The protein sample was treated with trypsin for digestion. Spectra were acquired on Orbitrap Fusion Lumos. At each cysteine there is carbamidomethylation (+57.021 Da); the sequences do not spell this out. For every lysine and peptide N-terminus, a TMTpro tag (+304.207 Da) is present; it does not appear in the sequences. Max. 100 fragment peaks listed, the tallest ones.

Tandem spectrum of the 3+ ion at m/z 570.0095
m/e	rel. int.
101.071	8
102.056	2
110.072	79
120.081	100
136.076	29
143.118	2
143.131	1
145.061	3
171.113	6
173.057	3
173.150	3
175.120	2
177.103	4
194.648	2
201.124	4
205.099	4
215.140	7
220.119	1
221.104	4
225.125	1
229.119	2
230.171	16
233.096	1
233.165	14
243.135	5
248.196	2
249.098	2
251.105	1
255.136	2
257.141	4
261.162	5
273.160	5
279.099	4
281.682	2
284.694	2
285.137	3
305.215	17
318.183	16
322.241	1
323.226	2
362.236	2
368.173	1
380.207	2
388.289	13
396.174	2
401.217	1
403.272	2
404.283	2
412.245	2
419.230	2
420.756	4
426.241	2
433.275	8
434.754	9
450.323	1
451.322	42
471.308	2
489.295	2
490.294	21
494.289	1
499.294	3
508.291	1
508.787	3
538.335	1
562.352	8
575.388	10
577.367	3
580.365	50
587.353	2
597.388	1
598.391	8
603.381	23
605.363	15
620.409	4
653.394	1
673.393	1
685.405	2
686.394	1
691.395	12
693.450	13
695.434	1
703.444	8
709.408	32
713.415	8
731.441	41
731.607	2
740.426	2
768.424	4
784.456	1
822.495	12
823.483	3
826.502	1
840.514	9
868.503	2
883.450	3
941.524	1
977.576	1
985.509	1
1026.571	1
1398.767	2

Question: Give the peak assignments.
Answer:
y1 451.322
y2 580.365
y3 693.450
y4 840.514
y5 977.576
y5 2+ 489.295
b1 433.275
b2 490.294
b3 603.381
b4 731.441
b5 868.503
b5 2+ 434.754
b6 2+ 508.291
y2-H2O 562.352
y2-H2O 2+ 281.682
y4-NH3 823.483
y4-NH3 2+ 412.245
b5-NH3 2+ 426.241
a3 575.388
a4 703.444
int(GL-CO) 143.118
int(GL) 171.113
int(LE-CO) 215.140
int(LE-H2O) 225.125
int(FL-CO) 233.165
int(LE) 243.135
int(HF-CO) 257.141
int(FL) 261.162
int(HF) 285.137
Imm-Q 101.071
Imm-E 102.056
Imm-H 110.072
Imm-F 120.081
cleaved tag 305.215

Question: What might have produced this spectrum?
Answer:
1) QGLQHFLEK 0.99

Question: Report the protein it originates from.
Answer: Sorting nexin-11 (Snx11, Q91WL6), residues 101 to 109.